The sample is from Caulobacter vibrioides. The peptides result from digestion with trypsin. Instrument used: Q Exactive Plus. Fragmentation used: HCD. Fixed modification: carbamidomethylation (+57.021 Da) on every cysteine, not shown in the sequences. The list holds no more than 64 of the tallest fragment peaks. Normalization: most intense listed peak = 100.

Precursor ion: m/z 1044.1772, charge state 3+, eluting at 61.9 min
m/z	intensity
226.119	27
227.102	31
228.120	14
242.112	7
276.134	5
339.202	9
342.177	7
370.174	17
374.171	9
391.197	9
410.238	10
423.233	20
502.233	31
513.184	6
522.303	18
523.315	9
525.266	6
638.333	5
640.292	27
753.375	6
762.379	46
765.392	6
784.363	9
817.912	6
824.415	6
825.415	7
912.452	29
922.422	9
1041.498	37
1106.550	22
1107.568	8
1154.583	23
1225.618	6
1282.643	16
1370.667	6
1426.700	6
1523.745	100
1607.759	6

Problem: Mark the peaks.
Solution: [(423.233, "y3 +TFR"), (522.303, "y4 +V"), (765.392, "y6 +QD"), (912.452, "y7 +F"), (1041.498, "y8 +E"), (1154.583, "y9 +I"), (1225.618, "y10 +A"), (1282.643, "y11 +G"), (1426.700, "y13 +GS"), (1523.745, "y14 +P"), (762.379, "y14(2+)"), (410.238, "b4"), (523.315, "b5 +I"), (824.415, "b8 +ADD"), (1106.550, "b11 +PNA"), (1607.759, "b15"), (753.375, "y14-H2O(2+)"), (226.119, "int(PQ)"), (227.102, "int(PE)"), (242.112, "int(PGS)"), (276.134, "int(FQ)"), (339.202, "int(PQI)"), (370.174, "int(QPGS)"), (374.171, "int(PEF)"), (525.266, "int(PQIAD)"), (640.292, "int(PQIADD)"), (825.415, "b8+i")]

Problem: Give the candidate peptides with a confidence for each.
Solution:
- LAPQIADDPNAPEFQPGSGAIEFQDVTFR 99%

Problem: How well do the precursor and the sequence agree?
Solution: We calculate m/z 1044.1754, so the error is +1.7 ppm.

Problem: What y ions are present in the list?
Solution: y3, y4, y6, y7, y8, y9, y10, y11, y13 and y14.

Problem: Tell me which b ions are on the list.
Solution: b4, b5, b8, b11 and b15.